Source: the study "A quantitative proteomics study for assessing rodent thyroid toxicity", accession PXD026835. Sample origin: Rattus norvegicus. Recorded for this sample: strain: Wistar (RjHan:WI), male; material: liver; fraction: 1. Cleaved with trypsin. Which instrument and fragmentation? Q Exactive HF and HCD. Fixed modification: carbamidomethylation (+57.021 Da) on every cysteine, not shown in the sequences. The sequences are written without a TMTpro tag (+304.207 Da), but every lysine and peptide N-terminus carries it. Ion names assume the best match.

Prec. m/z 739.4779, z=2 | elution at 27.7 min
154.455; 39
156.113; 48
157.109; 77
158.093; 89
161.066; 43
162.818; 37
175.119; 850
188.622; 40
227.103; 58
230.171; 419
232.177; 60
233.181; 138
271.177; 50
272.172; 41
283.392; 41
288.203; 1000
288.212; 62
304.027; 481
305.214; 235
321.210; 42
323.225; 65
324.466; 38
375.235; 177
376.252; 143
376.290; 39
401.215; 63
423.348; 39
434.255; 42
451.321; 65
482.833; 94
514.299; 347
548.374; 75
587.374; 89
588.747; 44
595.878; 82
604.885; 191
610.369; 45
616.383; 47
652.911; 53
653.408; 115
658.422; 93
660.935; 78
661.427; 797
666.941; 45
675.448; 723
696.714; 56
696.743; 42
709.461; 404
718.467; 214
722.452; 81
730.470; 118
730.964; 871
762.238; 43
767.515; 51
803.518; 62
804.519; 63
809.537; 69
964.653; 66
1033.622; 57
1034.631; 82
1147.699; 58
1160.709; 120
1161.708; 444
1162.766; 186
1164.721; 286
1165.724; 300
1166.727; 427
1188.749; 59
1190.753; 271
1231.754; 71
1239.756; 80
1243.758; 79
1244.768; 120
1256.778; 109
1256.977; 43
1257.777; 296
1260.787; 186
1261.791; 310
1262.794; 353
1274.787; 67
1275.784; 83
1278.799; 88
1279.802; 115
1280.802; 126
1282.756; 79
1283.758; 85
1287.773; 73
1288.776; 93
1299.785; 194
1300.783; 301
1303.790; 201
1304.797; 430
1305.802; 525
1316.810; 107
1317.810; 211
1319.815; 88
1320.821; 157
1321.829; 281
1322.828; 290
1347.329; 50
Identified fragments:
- y1+, 175.119
- y2+, 288.203
- y4+, 514.299
- b1+, 376.252
- b3+, 964.653
- b5+, 1190.753
- b5++, 595.878
- y1-H2O+, 157.109
- y1-NH3+, 158.093
- y2-NH3+, 271.177
- precursor-H2O++, 730.470
- precursor-NH3++, 730.964
- cleaved tag, 305.214
Top hit: AKRPELR
Reliability: favoured, 70%